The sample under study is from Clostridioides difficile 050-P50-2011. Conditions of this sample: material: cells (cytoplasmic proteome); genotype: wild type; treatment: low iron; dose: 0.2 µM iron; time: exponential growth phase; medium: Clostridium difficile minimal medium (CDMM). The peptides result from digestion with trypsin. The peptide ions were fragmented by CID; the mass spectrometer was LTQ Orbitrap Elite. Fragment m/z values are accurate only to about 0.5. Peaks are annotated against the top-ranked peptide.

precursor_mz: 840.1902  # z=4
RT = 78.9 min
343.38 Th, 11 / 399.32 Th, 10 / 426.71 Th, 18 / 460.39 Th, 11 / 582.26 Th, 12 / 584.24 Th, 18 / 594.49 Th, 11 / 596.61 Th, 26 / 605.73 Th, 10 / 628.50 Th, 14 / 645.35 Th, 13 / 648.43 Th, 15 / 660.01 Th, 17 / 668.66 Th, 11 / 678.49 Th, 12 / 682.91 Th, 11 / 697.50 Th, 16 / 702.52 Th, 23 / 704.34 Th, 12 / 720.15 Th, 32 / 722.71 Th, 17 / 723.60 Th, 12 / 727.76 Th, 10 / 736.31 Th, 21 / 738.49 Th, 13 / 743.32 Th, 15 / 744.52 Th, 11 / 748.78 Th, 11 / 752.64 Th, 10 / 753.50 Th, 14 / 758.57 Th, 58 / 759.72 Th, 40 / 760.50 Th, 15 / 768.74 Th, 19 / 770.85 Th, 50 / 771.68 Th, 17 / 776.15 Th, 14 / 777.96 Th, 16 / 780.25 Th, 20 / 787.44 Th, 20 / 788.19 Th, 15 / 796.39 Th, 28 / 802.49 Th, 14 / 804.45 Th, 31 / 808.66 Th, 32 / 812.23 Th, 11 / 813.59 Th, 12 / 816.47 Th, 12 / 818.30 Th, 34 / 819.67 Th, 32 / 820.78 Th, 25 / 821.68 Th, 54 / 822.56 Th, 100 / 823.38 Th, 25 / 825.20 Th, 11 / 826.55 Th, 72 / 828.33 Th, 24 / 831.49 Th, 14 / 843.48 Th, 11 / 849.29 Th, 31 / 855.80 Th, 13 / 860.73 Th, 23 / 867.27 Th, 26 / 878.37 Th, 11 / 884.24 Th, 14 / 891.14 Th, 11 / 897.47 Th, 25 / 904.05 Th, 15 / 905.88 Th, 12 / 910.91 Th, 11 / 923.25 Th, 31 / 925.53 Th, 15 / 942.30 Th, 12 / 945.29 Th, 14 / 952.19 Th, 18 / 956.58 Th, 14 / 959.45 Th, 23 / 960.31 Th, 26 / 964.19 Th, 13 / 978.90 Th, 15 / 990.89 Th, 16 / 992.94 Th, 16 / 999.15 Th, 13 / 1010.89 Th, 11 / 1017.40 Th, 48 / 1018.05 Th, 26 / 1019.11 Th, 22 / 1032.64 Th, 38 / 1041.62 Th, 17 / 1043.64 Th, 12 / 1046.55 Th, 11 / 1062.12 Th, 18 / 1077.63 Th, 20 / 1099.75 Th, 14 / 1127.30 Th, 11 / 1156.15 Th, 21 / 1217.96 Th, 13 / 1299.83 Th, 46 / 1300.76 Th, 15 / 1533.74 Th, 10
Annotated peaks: -
Assignment: no reliable match
Precursor neutral mass: 3356.732 Da